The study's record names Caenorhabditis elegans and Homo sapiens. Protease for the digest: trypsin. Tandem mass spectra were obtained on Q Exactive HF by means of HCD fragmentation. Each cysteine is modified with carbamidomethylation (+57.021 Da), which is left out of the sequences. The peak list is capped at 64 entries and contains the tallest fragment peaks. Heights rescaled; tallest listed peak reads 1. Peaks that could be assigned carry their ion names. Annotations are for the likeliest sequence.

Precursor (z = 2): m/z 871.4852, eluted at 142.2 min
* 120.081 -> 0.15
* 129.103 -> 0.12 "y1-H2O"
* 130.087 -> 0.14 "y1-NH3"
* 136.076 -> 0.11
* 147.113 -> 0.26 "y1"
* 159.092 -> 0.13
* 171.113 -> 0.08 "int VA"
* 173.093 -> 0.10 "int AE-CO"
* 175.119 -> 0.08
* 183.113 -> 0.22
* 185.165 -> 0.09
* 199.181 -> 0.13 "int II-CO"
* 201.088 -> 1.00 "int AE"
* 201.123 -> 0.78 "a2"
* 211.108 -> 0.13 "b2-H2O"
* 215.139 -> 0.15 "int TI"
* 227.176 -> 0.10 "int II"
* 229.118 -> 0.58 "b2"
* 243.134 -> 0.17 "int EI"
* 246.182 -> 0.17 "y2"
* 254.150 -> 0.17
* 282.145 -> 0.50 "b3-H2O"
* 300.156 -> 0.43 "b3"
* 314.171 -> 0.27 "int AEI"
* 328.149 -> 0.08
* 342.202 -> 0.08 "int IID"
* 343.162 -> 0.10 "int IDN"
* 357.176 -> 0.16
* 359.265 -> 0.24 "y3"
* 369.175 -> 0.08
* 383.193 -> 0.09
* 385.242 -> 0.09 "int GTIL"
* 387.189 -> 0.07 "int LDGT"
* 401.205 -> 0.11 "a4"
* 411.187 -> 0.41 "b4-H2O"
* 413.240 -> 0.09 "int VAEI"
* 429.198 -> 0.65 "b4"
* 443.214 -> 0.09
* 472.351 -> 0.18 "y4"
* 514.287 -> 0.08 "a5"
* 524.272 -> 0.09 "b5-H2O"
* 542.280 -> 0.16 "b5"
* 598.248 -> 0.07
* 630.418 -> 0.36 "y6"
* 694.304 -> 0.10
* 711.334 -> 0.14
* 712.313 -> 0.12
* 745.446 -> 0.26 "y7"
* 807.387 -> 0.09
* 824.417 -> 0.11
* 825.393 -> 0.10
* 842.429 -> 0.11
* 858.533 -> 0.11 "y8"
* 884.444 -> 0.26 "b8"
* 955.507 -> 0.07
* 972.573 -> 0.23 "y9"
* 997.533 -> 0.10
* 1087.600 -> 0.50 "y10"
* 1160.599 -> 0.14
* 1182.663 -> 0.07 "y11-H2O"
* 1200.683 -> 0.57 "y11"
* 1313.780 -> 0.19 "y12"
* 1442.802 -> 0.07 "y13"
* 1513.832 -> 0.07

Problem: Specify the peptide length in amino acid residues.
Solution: The peptide has 16 residues.

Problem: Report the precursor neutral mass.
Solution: Subtract 1.00728 from the m/z and multiply the result by 2: 1740.956 Da.

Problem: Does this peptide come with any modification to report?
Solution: No, there is none to report.

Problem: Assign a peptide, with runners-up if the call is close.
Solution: EVAEIIDNLDGTILVK
Match confidence: almost certain, 99%
Competing matches: nothing close

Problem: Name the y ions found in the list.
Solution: y1, y2, y3, y4, y6, y7, y8, y9, y10, y11, y12 and y13.